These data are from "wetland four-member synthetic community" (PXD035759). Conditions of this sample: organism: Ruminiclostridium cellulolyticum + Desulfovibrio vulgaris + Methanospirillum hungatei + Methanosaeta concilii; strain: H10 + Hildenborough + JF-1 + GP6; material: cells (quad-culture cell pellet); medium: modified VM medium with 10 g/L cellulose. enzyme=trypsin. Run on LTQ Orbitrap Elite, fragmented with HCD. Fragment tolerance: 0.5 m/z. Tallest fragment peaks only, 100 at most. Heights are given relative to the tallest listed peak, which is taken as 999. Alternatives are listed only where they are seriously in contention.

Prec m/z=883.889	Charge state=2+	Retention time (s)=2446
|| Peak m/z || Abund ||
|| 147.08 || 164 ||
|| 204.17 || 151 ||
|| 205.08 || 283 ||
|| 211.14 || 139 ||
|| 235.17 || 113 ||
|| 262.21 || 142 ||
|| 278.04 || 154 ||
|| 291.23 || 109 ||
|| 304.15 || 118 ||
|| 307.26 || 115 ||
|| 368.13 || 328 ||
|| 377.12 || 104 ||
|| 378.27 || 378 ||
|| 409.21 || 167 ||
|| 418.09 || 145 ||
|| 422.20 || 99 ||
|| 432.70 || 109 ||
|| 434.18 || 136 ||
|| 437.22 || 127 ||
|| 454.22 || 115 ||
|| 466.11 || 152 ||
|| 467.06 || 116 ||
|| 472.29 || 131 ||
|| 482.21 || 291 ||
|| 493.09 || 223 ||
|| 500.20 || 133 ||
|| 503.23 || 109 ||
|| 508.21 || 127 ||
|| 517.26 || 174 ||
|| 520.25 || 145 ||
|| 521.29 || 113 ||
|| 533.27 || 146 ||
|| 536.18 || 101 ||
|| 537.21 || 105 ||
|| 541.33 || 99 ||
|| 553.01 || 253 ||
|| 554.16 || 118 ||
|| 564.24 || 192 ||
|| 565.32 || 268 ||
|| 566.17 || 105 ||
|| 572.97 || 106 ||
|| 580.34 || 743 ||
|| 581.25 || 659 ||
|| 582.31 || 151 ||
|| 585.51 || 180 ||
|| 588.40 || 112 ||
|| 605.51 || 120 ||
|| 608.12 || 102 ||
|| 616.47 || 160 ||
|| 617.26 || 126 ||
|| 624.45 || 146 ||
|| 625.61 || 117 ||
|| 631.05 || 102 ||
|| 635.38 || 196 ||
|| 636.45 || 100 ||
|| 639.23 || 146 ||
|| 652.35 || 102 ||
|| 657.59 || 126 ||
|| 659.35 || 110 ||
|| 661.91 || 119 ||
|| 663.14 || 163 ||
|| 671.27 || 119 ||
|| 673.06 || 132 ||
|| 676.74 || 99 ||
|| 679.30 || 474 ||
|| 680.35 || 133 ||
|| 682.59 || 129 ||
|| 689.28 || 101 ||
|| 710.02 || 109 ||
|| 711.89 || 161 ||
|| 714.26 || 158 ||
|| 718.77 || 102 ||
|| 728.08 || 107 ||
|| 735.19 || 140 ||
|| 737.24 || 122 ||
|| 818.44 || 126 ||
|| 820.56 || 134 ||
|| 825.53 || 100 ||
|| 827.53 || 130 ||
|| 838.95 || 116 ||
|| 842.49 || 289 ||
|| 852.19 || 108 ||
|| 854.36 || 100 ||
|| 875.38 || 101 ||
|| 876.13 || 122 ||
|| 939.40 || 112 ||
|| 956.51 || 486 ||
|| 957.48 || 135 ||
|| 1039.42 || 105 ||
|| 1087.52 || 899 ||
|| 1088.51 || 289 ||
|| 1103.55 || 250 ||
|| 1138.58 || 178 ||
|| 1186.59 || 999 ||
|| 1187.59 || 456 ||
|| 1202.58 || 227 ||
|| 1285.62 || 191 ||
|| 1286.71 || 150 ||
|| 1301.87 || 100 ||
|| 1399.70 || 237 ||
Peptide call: M[+15.9949]GYNVVMNYVSDSSGK
Estimated probability: 99%
Modifications: oxidation on M1; Elemental formula: C74H115N19O27S2; Calculated mass: 1765.7651 Da; Explained intensity: 38%; Backbone bonds with an ion: 13 of 15; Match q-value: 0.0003; From protein: Short-chain dehydrogenase/reductase SDR (Ccel_0911, B8I8P9); Residues: 25-40; Precursor neutral mass: 1765.763 Da; Order taken from the database: M1-G2, S11-D12
Assigned peaks:
- 147.08: y1
- 204.17: y2
- 291.23: y3
- 378.27: y4
- 580.34: y6
- 679.30: y7
- 842.49: y8
- 956.51: y9
- 1087.52: y10
- 1186.59: y11
- 1285.62: y12
- 1399.70: y13
- 205.08: b2
- 368.13: b3
- 482.21: b4
- 680.35: b6
- 939.40: y9-NH3
- 564.24: b5-NH3
- 454.22: a4
- 652.35: a6
- 957.48: y9 iso1
- 1286.71: y12 iso1